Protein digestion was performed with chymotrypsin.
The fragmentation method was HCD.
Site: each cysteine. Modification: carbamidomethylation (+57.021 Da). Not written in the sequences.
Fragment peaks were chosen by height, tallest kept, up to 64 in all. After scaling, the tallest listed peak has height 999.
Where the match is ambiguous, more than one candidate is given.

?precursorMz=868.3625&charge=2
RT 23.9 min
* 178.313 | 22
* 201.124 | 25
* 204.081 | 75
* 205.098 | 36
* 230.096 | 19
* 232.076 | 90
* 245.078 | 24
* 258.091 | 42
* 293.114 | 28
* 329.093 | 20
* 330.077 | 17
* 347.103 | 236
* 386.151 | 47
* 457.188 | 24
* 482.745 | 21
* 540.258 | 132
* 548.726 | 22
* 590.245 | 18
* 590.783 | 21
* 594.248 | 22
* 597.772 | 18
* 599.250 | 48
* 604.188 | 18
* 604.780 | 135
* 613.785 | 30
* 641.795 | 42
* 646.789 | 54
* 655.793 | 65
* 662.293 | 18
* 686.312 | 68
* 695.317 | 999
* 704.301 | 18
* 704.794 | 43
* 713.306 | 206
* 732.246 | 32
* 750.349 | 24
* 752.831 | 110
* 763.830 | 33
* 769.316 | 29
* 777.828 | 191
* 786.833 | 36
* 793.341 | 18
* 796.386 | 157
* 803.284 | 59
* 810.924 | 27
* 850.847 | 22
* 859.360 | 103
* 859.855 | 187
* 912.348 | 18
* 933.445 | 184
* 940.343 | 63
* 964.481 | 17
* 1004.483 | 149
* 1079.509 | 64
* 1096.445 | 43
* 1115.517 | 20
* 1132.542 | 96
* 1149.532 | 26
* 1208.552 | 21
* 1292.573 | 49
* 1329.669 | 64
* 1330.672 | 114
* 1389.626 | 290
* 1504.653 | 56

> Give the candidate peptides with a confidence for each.
1. CADPCQAHRTLDEY: confident

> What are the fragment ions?
y6 (796.386); y7 (933.445); y8 (1004.483); y9 (1132.542); y10 (1292.573); y10++ (646.789); y11 (1389.626); y11++ (695.317); y12 (1504.653); y12++ (752.831); b2 (232.076); b3 (347.103); b5 (604.188); b6 (732.246); b7 (803.284); b8 (940.343); b9 (1096.445); b9++ (548.726); b10++ (599.250); b11++ (655.793); b12++ (713.306); b13++ (777.828); y2-H2O (293.114); y9-NH3 (1115.517); y11-H2O++ (686.312); b3-H2O (329.093); b10-H2O++ (590.245); b12-H2O++ (704.301); b12-NH3++ (704.794); b13-NH3++ (769.316); a2 (204.081); a8 (912.348); prec-H2O++ (859.360); prec-NH3++ (859.855); int(PC-CO) (230.096); int(DE) (245.078); int(PC) (258.091); int(PCQ) (386.151); int(PCQA) (457.188); int(PCQAH) (594.248); int(PCQAHR) (750.349)

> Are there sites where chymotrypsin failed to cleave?
1 skipped, after L11.